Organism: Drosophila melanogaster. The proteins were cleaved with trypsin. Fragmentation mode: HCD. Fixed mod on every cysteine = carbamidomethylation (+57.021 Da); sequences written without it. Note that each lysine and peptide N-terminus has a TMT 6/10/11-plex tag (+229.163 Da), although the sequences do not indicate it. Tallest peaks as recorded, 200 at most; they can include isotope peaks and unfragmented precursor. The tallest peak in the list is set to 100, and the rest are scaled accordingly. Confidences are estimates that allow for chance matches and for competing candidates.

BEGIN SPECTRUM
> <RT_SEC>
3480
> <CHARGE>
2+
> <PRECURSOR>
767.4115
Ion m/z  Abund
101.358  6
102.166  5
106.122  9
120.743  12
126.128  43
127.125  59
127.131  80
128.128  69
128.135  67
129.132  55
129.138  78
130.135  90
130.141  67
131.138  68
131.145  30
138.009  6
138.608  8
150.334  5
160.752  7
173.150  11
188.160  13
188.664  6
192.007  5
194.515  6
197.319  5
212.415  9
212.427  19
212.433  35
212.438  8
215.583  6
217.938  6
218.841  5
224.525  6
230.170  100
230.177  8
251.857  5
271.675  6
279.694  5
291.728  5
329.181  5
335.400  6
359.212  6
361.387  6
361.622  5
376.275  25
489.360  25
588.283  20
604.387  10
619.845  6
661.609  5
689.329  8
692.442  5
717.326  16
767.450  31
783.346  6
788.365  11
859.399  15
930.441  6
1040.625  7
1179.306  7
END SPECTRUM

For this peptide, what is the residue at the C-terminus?
Lysine, i.e. K.

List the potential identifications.
1) EGGDEAAAVEK [99%]

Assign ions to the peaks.
m/z 126.128: tag reporter
m/z 127.125: tag reporter
m/z 127.131: tag reporter
m/z 128.128: tag reporter
m/z 128.135: tag reporter
m/z 129.132: tag reporter
m/z 129.138: tag reporter
m/z 130.135: tag reporter
m/z 130.141: tag reporter
m/z 131.138: tag reporter
m/z 131.145: tag reporter
m/z 230.170: tag ion
m/z 359.212: b1
m/z 376.275: y1
m/z 588.283: b4
m/z 604.387: y3
m/z 689.329: a5
m/z 717.326: b5
m/z 788.365: b6
m/z 859.399: b7
m/z 930.441: b8

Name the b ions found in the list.
b1, b4, b5, b6, b7 and b8.

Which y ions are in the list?
y1 and y3.

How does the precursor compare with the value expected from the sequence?
Calculated m/z: 767.4117; error: -0.2 ppm.